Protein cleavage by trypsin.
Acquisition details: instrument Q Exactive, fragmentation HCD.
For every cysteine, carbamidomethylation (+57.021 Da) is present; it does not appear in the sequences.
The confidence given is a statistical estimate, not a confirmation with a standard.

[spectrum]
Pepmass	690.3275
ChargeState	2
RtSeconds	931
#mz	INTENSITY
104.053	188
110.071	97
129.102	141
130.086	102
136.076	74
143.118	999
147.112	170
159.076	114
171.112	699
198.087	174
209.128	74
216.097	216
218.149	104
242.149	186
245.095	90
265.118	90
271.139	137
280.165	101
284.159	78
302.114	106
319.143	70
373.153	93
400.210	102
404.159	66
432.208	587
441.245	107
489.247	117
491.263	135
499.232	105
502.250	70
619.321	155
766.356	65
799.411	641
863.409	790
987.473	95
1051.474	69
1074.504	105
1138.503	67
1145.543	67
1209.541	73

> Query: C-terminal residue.
K (lysine).

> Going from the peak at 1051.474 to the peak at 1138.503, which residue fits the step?
The spacing comes out at 87.029. That corresponds to serine (S), residue mass 87.032.

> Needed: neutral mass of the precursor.
Evaluating 2 × (m/z − 1.00728) gives 1378.640 Da.

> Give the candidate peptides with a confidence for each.
1. GIASGMPM(ox)GACLAK (confidence 0.99)

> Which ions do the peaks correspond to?
  147.11 y1+ +K
  218.15 y2+ +A
  491.26 y4+ +CL
  619.32 y6+ +GA
  766.36 y7+ +M(ox)
  863.41 y8+ +P
  432.21 y8++
  1051.47 y10+ +GM
  1138.50 y11+ +S
  1209.54 y12+ +A
  171.11 b2+ +GI
  242.15 b3+ +A
  129.10 y1-H2O+
  130.09 y1-NH3+
  799.41 y8-CH4SO+
  400.21 y8-CH4SO++
  987.47 y10-CH4SO+
  1074.50 y11-CH4SO+
  1145.54 y12-CH4SO+
  499.23 b6-H2O+
  143.12 a2+
  159.08 int(AS)
  198.09 int(ASG-H2O)
  216.10 int(ASG)
  245.10 int(PM(ox))
  302.11 int(PM(ox)G)
  373.15 int(SGMP)
  104.05 M immonium